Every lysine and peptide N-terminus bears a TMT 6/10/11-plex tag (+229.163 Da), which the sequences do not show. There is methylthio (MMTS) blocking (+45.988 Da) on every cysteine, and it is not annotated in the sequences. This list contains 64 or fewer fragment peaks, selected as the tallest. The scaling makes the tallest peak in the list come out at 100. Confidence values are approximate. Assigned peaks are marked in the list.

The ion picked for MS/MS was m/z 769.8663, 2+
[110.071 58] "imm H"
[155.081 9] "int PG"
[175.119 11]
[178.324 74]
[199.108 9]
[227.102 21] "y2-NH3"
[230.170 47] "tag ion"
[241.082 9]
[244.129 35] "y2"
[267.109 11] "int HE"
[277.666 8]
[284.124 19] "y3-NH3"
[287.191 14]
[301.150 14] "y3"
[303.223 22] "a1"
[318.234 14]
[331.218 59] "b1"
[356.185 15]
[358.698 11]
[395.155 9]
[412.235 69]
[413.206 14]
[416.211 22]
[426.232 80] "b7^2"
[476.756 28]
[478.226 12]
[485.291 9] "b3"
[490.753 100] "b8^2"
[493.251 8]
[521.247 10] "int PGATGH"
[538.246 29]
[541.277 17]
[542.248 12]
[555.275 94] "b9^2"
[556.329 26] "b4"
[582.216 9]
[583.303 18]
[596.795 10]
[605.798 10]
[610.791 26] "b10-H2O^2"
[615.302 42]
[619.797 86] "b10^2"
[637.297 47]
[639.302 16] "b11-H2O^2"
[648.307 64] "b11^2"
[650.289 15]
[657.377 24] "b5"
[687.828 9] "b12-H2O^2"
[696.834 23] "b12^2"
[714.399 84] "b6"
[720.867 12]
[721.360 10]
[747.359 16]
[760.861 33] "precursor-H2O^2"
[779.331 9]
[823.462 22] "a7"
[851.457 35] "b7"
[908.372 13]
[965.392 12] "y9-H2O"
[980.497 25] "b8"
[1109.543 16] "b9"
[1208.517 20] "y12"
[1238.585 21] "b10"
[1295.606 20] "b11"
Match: TPGATGHEEEGPQ
Estimated confidence: 0.99
Error: -2.0 ppm
Share of listed intensity explained: 66%
Backbone bonds with an ion: 11 of 12
Protein's organism: Mus musculus
Neutral mass: 1537.718 Da
Order not fixed by the main ion series: P2-G3

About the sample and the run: Organism: Mus musculus. Recorded for this sample: strain: C57BL/6J; material: quadriceps muscle; extract: TiO2 phosphopeptide enrichment (acetyl-lysine flow-through); sex: female; mixed groups: young, aged, aged + Corylin, pooled reference. Proteins were digested with trypsin. Measurements were performed with Orbitrap Fusion Lumos as the instrument.